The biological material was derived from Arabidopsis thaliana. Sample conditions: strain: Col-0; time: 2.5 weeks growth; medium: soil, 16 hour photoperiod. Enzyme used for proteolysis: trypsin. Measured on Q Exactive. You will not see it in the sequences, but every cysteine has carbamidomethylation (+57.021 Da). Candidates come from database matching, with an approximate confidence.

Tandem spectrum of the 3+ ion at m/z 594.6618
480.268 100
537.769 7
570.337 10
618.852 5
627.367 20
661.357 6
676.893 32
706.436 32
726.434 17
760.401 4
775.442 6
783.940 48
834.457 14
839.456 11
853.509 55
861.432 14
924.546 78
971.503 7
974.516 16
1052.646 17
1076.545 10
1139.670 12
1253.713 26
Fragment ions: y4 (480.27), y6 +LL (706.44), y7 +F (853.51), y8 +A (924.55), y9 +K (1052.65), y10 +S (1139.67), y10^2 (570.34), y11 +N (1253.71), y11^2 (627.37), y12^2 +V (676.89), y13^2 +V (726.43), y14^2 +D (783.94), y15^2 +T (834.46), b10 (1076.55), y11-17^2 (618.85), y14-17^2 (775.44), b14-17^2 (760.40)
Proposed peptide: NTDVVNSKAFLLPHAR (very strong)
Modified residues: none
Molecular formula: C79H128N24O23
Theoretical neutral mass: 1780.9584 Da
Error: +2.9 ppm
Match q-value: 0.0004